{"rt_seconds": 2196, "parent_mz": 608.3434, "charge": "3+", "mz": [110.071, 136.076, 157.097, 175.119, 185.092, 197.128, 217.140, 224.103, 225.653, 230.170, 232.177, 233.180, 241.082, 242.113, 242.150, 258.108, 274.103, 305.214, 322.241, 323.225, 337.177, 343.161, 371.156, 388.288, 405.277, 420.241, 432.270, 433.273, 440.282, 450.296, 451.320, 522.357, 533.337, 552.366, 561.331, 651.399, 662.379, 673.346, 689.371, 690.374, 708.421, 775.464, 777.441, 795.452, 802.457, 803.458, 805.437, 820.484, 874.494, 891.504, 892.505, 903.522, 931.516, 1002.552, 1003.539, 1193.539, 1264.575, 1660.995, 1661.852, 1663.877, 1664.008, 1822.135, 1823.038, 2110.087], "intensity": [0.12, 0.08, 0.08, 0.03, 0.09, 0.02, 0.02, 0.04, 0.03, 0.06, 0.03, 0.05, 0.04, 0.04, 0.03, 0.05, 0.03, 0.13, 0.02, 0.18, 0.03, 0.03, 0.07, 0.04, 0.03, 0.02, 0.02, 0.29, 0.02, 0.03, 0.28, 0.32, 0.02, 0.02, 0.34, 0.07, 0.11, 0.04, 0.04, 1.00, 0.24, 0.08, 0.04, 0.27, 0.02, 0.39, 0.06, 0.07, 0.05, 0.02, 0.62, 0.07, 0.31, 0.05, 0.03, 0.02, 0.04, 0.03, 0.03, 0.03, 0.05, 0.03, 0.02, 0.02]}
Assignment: [+304.2071]-QQELQPSGEAK[+304.2071]
Probability correct: 0.99
Modifications: a TMTpro tag on the N-terminus and a TMTpro tag on K11 | Monoisotopic mass: 1822.0082 Da | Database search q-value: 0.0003 | Source protein: Dystonin (Dst, A0A8I5ZQD4) | Position in protein: 1712-1722 | Taxon: Rattus norvegicus | Order not shown by the fragments: none
Peak annotations: 451.320: y1; 522.357: y2; 651.399: y3; 708.421: y4; 795.452: y5; 892.505: y6; 433.273: b1; 561.331: b2; 690.374: b3; 803.458: b4; 931.516: b5; 777.441: y5-H2O; 874.494: y6-H2O; 1002.552: y7-H2O; 1003.539: y7-NH3; 673.346: b3-NH3; 405.277: a1; 533.337: a2; 662.379: a3; 775.464: a4; 903.522: a5; 157.097: PS-CO internal; 185.092: PS internal; 224.103: PSG-H2O internal; 242.113: PSG internal; 242.150: LQ internal; 258.108: QE internal; 274.103: SGE internal; 371.156: PSGE internal; 305.214: tag ion

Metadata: Taxon: Rattus norvegicus. Digestion was done with trypsin. Tandem mass spectra were obtained on Q Exactive HF.